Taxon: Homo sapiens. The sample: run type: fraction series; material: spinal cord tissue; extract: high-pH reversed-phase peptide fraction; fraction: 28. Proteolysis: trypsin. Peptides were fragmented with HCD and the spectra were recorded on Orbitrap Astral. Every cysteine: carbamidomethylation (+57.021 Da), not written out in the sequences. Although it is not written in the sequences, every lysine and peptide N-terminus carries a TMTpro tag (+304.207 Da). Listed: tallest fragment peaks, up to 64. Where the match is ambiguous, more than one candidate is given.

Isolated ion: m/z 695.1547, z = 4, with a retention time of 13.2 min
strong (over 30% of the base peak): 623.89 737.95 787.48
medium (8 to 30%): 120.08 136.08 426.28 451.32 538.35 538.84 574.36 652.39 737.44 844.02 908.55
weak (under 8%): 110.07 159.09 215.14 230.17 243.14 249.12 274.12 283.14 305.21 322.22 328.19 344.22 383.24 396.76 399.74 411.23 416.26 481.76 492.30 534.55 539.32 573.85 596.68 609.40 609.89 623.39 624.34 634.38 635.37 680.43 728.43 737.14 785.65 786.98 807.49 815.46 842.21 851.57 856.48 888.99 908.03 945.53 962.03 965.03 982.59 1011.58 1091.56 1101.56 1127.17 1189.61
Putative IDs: {"KNPQAVLDVLEFYNSK": "99%"}
Molecular formula: C109[13C]21H208N24[15N]6O35 | Calculated monoisotopic mass: 2776.5945 Da | Error: -1.7 ppm | Matched intensity: 73% | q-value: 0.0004 | Protein's organism: Homo sapiens | Precursor neutral mass: 2776.590 Da
Fragment matches: 120.08 (imm(F)); 136.08 (imm(Y)); 215.14 (int. LE-CO); 243.14 (int. LE); 305.21 (intact tag); 328.19 (int. VLD); 426.28 (b2^2); 451.32 (y1); 481.76 (y5^2); 538.35 (y2); 538.84 (b4^2); 574.36 (b5^2); 623.89 (b6^2); 624.34 (int. PQAVLD); 634.38 (y3-H2O); 635.37 (y3-NH3); 652.39 (y3); 680.43 (b7^2); 737.95 (b8^2); 787.48 (b9^2); 815.46 (y4); 844.02 (b10^2); 851.57 (b2); 908.55 (b11^2); 1091.56 (y6)